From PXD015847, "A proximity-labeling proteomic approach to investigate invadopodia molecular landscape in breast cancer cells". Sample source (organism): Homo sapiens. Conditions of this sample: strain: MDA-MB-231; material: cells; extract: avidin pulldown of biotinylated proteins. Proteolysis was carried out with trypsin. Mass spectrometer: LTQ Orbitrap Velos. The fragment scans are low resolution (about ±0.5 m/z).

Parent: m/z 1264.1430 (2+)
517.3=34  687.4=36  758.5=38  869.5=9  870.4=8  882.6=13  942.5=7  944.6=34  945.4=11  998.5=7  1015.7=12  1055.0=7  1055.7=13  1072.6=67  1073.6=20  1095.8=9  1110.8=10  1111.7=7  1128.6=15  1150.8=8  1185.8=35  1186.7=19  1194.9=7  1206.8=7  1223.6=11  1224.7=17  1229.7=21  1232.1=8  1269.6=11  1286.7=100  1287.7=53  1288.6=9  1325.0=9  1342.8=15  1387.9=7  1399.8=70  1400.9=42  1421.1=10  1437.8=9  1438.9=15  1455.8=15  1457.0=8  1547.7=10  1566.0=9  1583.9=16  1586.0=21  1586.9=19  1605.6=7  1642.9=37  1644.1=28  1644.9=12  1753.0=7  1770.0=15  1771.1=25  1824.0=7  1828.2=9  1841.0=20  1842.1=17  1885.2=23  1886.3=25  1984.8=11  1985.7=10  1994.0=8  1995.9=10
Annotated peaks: [(517.3, "y4+"), (687.4, "y6+"), (758.5, "y7+"), (944.6, "y8+"), (1072.6, "y9+"), (1185.8, "y10+"), (1286.7, "y11+"), (1399.8, "y12+"), (1586.0, "y13+"), (1642.9, "y14+"), (1771.1, "y15+"), (1885.2, "y16+"), (942.5, "b9+"), (1128.6, "b10+"), (1342.8, "b12+"), (1455.8, "b13+"), (1583.9, "b14+"), (1770.0, "b15+"), (1841.0, "b16+"), (1055.7, "y9-NH3+"), (1269.6, "y11-NH3+"), (1223.6, "b11-H2O+"), (1224.7, "b11-NH3+"), (1437.8, "b13-H2O+"), (1824.0, "b16-NH3+"), (1994.0, "b18-NH3+"), (945.4, "y8+ iso1"), (1073.6, "y9+ iso1"), (1186.7, "y10+ iso1"), (1287.7, "y11+ iso1"), (1400.9, "y12+ iso1"), (1457.0, "b13+ iso1"), (1586.9, "y13+ iso1"), (1842.1, "b16+ iso1"), (1886.3, "y16+ iso1")]
Top hit: VEESVVNQGWITLQE[Carbamidomethyl]AGINLDR
Chance of being right: 0.90
PTMs: carbamidomethylation on E15; Precursor mass error: +0.0 ppm; Matched intensity: 76%; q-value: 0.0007; From protein: Bifunctional ligase/repressor BirA (birA, P06709)